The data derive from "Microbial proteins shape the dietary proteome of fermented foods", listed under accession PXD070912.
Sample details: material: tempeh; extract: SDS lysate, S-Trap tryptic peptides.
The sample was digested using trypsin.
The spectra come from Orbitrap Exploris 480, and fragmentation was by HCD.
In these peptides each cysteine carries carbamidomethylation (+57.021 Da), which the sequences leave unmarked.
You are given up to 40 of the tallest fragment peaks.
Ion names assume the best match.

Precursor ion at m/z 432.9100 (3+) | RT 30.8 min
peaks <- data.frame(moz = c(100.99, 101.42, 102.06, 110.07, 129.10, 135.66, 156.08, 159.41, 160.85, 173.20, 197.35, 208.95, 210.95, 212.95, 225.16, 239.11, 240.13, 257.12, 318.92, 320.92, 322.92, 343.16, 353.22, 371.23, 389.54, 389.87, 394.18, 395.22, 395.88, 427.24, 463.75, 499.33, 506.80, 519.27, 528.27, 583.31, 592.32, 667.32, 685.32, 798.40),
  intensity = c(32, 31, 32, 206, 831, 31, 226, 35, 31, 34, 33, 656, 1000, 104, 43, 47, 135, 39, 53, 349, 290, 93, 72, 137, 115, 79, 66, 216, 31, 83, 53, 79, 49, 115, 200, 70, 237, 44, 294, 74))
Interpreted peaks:
y1	156.08
y2	257.12
y3	394.18
y6	685.32
y6 2+	343.16
y7	798.40
y8 2+	463.75
y9 2+	528.27
y10 2+	592.32
y10 3+	395.22
b3	371.23
b4	499.33
y2-H2O	239.11
y6-H2O	667.32
y9-H2O 2+	519.27
y10-H2O 2+	583.31
b2-NH3	225.16
b3-H2O	353.22
immonium E	102.06
immonium H	110.07
Hits:
#1 IKEKLPGHHTH, 99%
Calculated monoisotopic mass: 1295.7099 Da
Error: -1.3 ppm
Intensity explained: 37%
Bonds covered: 8 of 10
Observed mass: 1295.708 Da